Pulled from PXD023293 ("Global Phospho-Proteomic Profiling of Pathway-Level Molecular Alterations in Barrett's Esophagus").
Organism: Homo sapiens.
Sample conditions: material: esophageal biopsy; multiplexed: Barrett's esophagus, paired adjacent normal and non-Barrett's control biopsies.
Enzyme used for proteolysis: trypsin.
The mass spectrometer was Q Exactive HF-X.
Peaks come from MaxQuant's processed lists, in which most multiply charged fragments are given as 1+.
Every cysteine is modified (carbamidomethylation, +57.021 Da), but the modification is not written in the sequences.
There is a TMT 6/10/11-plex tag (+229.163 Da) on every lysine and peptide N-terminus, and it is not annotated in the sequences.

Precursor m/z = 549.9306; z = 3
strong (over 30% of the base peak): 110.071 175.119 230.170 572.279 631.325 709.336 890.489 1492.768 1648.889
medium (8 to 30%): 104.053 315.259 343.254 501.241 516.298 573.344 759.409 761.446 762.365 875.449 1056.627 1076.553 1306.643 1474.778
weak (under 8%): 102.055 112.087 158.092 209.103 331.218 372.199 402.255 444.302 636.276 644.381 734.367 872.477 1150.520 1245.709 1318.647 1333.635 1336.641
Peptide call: TANDMIHAENM[+15.9949]R
Est. probability: 0.99
Modifications: oxidation on M11; Theoretical neutral mass: 1646.7708 Da; Precursor error: -0.5 ppm; Bond coverage: 8 of 11; Source protein: Moesin (MSN, P26038); Residues: 539-550; Organism: Homo sapiens; Measured neutral mass: 1646.770 Da
Peaks accounted for:
y1	175.12
y5	636.28
b1	331.22
b2	402.26
b3	516.30
b4	631.33
b5	762.37
b6	875.45
y1-17	158.09
y3-64	372.20
y4-64	501.24
y5-64	572.28
y6-64	709.34
a5	734.37
immonium E	102.06
immonium M	104.05
immonium H	110.07
immonium R-17	112.09
tag ion	230.17